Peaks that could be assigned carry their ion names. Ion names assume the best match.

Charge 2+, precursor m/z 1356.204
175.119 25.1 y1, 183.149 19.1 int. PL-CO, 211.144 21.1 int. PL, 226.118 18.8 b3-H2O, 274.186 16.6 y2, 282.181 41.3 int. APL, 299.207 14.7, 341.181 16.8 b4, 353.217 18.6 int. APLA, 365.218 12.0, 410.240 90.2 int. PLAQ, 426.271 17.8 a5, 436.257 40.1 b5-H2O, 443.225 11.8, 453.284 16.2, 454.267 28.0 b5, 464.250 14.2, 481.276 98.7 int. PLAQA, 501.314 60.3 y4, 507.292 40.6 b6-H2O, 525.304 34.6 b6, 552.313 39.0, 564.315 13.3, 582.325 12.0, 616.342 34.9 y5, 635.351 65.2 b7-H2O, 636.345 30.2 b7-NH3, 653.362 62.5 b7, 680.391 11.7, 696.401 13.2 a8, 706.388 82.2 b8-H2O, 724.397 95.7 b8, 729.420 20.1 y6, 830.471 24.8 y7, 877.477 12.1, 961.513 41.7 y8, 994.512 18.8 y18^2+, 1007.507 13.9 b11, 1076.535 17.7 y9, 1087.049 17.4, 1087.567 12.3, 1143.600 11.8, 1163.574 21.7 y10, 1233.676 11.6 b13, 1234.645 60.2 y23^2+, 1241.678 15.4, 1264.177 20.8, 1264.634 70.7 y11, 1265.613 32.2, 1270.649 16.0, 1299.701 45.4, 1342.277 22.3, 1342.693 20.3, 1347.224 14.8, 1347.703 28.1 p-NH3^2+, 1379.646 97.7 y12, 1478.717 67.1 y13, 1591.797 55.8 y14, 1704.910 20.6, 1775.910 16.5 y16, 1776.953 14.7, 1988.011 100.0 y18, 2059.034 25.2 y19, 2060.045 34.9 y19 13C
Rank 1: ATAPLAQAPDALLVDTSDMTIDQVVR, 0.99
Modifications: none
Monoisotopic mass: 2710.3847 Da
Backbone bonds with an ion: 21 of 25
Source protein: Cytidylate kinase (cmk, B2UPF4)
Position in protein: 175-200
Precursor neutral mass: 2710.393 Da
Order not shown by the fragments: A1-A3, P9-D10, Q23-V24

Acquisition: The analysed material came from Akkermansia muciniphila ATCC BAA-835. Enzymatic digestion was performed using trypsin. Run on Orbitrap Exploris 480, fragmented with HCD.